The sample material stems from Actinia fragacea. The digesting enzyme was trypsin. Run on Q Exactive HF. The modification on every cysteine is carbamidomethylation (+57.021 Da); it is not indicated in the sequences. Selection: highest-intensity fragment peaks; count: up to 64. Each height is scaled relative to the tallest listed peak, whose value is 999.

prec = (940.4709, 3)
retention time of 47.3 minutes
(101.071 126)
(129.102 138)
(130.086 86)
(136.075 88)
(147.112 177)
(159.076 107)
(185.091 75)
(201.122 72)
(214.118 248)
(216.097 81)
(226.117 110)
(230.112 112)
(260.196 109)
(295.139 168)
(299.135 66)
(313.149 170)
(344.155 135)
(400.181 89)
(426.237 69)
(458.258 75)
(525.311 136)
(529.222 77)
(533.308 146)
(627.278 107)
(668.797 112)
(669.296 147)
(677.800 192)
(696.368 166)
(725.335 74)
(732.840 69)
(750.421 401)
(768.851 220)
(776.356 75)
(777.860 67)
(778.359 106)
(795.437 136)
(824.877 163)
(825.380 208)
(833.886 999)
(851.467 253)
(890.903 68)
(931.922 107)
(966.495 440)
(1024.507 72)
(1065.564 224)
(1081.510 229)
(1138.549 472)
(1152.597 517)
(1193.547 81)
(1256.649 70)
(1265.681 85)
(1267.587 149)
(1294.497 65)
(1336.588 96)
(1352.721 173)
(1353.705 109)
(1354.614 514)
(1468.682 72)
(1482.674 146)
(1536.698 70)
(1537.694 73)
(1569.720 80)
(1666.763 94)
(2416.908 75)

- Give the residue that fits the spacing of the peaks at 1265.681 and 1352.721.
  Subtraction gives 87.040, which matches the residue mass of serine (S) (87.032).

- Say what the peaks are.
  1152.597,y10
966.495,y8
750.421,y6
851.467,y7
1081.510,b11
1065.564,y9
768.851,b16-H2O^2+
677.800,b14^2+
147.112,y1
1352.721,y12
669.296,b14-H2O^2+ isotope
129.102,y1-H2O
525.311,y4
344.155,b4
101.071,Q immonium
230.112,b3
668.797,b14-H2O^2+
226.117,internal PQ
159.076,b2
627.278,b13^2+
778.359,b16^2+ isotope
1336.588,b14-H2O
130.086,y1-NH3
1265.681,y11
725.335,b15-H2O^2+
1537.694,b16-NH3
201.122,internal LS
1536.698,b16-H2O
426.237,y7^2+
777.860,b16^2+

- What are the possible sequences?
  TGANPGFHEAVGDTLSLSVDTPQHLQK
Reliability: 0.98
Close rivals: none close

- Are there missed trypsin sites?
  There are none.

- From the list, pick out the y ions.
  y1, y4, y6, y7, y8, y9, y10, y11 and y12.

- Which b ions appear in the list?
  b2, b3, b4, b11, b13, b14 and b16.

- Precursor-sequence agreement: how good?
  theoretical_mz=940.4701; error=+0.8 ppm.